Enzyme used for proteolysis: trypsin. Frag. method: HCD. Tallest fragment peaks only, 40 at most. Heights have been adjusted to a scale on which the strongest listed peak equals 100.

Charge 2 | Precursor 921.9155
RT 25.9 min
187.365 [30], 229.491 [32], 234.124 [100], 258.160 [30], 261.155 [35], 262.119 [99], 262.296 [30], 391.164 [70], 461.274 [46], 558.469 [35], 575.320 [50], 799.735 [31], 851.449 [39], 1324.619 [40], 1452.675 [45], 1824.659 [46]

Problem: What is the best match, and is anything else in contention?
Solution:
1) NFEQDNEDLYNSINK: 99%

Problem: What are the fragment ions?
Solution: a2 at 234.124 | y2 at 261.155 | b2 at 262.119 | b3 at 391.164 | y4 at 461.274 | y5 at 575.320 | y7 at 851.449 | y11 at 1324.619 | y12 at 1452.675